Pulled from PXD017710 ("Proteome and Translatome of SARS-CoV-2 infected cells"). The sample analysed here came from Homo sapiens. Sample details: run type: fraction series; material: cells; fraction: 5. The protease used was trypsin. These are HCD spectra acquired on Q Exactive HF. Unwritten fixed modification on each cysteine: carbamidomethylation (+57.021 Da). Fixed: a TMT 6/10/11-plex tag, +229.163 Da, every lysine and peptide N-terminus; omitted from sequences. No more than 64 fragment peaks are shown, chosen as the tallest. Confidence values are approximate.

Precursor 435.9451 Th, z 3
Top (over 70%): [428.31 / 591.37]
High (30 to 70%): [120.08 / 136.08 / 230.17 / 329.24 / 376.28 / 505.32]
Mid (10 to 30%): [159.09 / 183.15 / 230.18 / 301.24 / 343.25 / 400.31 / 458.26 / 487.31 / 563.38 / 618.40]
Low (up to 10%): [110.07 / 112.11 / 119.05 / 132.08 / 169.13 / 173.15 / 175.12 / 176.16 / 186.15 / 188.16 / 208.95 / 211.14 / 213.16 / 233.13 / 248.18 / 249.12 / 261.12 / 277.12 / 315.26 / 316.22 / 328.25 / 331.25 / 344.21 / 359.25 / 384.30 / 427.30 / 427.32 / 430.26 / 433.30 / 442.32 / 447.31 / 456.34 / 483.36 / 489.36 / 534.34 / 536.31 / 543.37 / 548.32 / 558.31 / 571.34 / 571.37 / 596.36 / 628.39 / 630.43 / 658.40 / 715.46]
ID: VVYPLEK
Certainty: 0.99
Formula: C57[13C]8H106N10[15N]2O15 | Theoretical neutral mass: 1304.8110 Da | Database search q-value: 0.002 | Residues whose order the peaks leave open: none
Fragment ions:
ion	m/z
b(2)	428.31
b(3)	591.37
intact tag	230.17
y(2)	505.32
Imm-Y	136.08
b(1)	329.24
y(1)	376.28
a(1)	301.24
y(3)	618.40
a(3)	563.38
a(2)	400.31
y(2)-18	487.31
internal PL-28	183.15
internal YP-28	233.13
y(4)	715.46
internal PL	211.14
internal YP	261.12
y(1)-17	359.25